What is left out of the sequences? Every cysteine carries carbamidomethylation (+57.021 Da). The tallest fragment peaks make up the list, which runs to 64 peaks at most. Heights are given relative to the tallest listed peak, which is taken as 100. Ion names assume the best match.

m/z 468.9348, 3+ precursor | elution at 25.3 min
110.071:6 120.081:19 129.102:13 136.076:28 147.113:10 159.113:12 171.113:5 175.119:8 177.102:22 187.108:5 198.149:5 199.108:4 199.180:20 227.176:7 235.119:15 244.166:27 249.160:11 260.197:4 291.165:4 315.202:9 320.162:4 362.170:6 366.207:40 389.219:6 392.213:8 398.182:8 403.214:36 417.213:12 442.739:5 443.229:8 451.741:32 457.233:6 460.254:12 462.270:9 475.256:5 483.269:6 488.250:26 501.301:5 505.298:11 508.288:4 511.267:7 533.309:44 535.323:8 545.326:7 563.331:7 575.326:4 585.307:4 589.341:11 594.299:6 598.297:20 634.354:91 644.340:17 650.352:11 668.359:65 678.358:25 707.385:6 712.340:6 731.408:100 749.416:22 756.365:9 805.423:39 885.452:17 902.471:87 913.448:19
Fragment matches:
- y1, 147.11
- y3, 291.17
- y4, 392.21
- y5, 505.30
- y6, 668.36
- y7, 805.42
- y7 2+, 403.21
- y8, 902.47
- y8 2+, 451.74
- b2, 227.18
- y1-H2O, 129.10
- y2-NH3, 187.11
- y6-H2O, 650.35
- y8-NH3, 885.45
- y8-H2O 2+, 442.74
- y8-NH3 2+, 443.23
- a2, 199.18
- internal YPH, 398.18
- internal LYPH, 511.27
- Imm-H, 110.07
- Imm-Y, 136.08
Proposed peptide: IILYPHYITSGK (prob. 0.99)
Theoretical neutral mass: 1403.7813 Da
Share of listed intensity explained: 38%
Bonds covered: 8 of 11
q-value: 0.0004
Protein match: Signal recognition particle 19 kDa protein (PPAR00522_LOCUS9208, A0A7S0YF51)
Residues: 7-18
Residues whose order the peaks leave open: L3-Y4, S10-G11

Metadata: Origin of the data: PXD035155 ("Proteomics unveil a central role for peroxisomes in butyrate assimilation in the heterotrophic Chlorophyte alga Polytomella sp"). The sample was obtained from Polytomella sp. SAG 198.80. Conditions of this sample: strain: SAG 198.80; material: cells; medium: HAP medium with acetate (1 gC/L); time: exponential growth phase. The protease used was trypsin. The experiment used Q Exactive HF as its mass spectrometer.